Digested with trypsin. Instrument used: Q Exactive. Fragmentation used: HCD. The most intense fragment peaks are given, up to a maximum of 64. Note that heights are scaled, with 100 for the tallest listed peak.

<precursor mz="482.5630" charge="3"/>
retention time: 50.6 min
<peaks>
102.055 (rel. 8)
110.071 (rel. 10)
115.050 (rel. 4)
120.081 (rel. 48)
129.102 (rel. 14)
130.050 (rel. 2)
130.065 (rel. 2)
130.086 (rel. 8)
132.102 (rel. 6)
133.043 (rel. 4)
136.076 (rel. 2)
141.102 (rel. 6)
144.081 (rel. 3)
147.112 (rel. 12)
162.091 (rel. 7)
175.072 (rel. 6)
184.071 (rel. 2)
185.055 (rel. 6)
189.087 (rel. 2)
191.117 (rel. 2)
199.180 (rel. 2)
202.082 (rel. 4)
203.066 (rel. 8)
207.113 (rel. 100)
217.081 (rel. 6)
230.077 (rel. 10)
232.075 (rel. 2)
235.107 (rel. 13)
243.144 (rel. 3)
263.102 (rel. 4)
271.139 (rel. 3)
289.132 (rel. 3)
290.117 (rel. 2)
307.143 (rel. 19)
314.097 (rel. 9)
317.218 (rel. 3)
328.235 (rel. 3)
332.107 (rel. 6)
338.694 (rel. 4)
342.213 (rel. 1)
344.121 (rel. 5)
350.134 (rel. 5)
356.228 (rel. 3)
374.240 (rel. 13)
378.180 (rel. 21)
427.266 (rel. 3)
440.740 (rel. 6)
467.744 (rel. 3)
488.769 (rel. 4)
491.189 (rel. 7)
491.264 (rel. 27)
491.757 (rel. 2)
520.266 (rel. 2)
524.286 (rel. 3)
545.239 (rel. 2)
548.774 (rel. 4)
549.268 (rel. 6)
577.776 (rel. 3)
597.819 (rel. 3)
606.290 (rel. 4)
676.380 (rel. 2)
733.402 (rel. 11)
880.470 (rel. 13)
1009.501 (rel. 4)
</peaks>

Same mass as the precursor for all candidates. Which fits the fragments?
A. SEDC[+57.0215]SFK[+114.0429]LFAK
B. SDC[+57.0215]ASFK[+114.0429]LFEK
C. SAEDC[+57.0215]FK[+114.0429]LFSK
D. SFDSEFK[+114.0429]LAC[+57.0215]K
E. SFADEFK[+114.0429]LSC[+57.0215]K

Result: D, SFDSEFK[+114.0429]LAC[+57.0215]K. The number of matched b and y ions is 3 for A, 2 for B, 1 for C, 11 for D and 4 for E.

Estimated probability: 99%
Fragment ions:
102.055 immonium E
120.081 immonium F
129.102 y1-H2O
130.086 y1-NH3
133.043 immonium C(cam)
147.112 y1
175.072 int DS-CO
185.055 int DS-H2O
189.087 int SE-CO
203.066 int DS
207.113 a2
217.081 int SE
232.075 int AC[+57.0215]
235.107 b2
263.102 int FD
289.132 y2-H2O
290.117 y2-NH3
307.143 y2
314.097 int DSE-H2O
328.235 int K[+114.0429]L-CO
332.107 int DSE
350.134 b3
356.228 int K[+114.0429]L
378.180 y3
427.266 int K[+114.0429]LA
440.740 y6 2+
491.264 y4
548.774 y8 2+
606.290 y9 2+
733.402 y5
880.470 y6